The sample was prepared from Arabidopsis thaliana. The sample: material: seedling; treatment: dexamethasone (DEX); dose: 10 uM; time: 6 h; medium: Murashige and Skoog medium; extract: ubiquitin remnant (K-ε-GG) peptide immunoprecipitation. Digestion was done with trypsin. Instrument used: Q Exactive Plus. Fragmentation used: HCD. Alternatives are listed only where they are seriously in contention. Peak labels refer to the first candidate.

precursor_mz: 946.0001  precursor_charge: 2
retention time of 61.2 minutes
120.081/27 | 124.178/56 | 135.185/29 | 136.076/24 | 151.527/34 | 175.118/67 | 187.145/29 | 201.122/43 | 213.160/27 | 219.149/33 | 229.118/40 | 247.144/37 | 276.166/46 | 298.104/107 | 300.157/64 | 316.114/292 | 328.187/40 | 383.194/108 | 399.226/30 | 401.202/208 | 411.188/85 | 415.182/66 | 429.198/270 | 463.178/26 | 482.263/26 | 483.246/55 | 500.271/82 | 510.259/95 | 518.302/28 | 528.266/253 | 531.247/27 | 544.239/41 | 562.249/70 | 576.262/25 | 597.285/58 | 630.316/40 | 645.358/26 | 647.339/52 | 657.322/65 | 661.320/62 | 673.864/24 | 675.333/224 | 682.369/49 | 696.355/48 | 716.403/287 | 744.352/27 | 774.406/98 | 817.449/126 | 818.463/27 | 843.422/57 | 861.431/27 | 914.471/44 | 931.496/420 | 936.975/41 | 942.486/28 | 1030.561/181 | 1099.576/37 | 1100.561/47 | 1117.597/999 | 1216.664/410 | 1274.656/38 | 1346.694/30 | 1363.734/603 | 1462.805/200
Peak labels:
y9 1117.597
y11 1363.734
y7 931.496
y10 1216.664
b3 316.114
y5 716.403
b4 429.198
b5 528.266
b6 675.333
a4 401.202
y12 1462.805
y8 1030.561
y6 817.449
b3-H2O 298.104
b7 774.406
b5-H2O 510.259
b4-H2O 411.188
a5 500.271
y1 175.118
b6-H2O 657.322
int(ADI) 300.157
b8-H2O 843.422
a6 647.339
y11++ 682.369
y9-NH3 1100.561
y2 276.166
y7-NH3 914.471
int(DI-CO) 201.122
int(DI) 229.118
int(DIV) 328.187
y9-H2O 1099.576
int(VF) 247.144
int(VF-CO) 219.149
int(ADIV) 399.226
y11-NH3 1346.694
b9-H2O 942.486
y3 518.302
int(IV) 213.160
b8 861.431
F immonium 120.081
Hits:
1) EADIVFVSVNTPTK(+114.04)TR (0.99)
Mods: a diglycine remnant of ubiquitin on K14 | Chemical formula: C82H135N23O28 | Matched intensity: 85% | Backbone bonds with an ion: 12 of 15